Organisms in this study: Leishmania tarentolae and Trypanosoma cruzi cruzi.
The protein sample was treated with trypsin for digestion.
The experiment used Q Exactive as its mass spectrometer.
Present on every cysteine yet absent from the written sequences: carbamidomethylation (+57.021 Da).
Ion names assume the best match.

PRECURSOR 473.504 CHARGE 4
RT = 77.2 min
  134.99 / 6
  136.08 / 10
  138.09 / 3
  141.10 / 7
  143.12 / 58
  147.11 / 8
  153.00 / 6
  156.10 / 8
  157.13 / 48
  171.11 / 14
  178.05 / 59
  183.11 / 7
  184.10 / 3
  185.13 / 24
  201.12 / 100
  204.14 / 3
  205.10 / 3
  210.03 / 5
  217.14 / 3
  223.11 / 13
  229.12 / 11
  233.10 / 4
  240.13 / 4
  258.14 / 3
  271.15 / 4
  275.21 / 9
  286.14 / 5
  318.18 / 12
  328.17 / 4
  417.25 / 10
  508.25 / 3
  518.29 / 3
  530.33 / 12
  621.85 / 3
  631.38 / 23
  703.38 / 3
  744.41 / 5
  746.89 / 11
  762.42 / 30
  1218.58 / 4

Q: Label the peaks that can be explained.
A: 147.11: y1, 275.21: y2, 518.29: y4, 621.85: y10^2, 703.38: y11^2, 746.89: y12^2, 229.12: b2, 286.14: b3, 201.12: a2, 258.14: a3, 508.25: SYTR internal, 136.08: Imm-Y

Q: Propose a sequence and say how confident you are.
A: DLGLSYTRPLQENEKK
Conf.: 99%
Probably co-isolated: ALMTLVNGK (2+, m/z 473.77): 185.13: b2, 204.14: y2, 318.18: y3, 417.25: y4, 530.33: y5, 631.38: y6, 762.42: y7